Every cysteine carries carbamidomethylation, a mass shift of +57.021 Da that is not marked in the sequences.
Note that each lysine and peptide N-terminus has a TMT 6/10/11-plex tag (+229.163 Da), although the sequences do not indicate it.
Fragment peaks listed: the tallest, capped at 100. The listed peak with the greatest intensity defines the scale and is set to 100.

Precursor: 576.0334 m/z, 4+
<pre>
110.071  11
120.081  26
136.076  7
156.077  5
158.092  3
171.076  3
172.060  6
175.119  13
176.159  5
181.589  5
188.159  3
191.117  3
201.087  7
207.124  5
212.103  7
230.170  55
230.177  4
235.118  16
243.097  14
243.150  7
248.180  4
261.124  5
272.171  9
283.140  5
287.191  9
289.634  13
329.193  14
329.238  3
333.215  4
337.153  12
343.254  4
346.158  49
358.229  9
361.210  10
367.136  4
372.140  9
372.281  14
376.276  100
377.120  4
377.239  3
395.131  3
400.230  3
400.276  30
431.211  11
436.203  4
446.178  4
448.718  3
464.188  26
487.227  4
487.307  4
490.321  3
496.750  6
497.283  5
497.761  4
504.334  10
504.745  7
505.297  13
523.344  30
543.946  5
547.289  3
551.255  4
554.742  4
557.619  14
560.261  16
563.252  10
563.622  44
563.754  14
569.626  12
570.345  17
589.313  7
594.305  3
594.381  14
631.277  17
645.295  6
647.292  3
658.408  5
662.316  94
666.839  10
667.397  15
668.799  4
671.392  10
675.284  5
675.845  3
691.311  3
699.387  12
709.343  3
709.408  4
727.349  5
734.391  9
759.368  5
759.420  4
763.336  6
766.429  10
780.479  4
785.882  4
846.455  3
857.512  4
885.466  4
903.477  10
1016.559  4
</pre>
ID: MWDPHNDPNAQGDAFK
Match confidence: 99%
Error: -0.2 ppm
Matched intensity: 40%
Cleavages seen: 12 of 15
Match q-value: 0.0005
Precursor neutral mass: 2300.104 Da
Order not shown by the fragments: N6-D7, P8-N9, A10-Q11
Peak identities:
immonium H 110.071
immonium F 120.081
tag ion 230.170
internal PNA 283.140
a1+ 333.215
b1+ 361.210
internal HND 367.136
y1+ 376.276
b5++ 448.718
internal DPHN 464.188
y2+ 523.344
b2+ 547.289
b7-NH3++ 554.742
b7++ 563.252
b7++ isotope 563.754
y3+ 594.381
b3+ 662.316
b9++ 668.799
internal PHNDPN 675.284
y4+ 709.408
b4+ 759.368
y5+ 766.429

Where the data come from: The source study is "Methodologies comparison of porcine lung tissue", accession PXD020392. The material is from Sus scrofa domesticus. Protease: trypsin. Mass spectrometer Orbitrap Fusion Lumos, fragmentation HCD.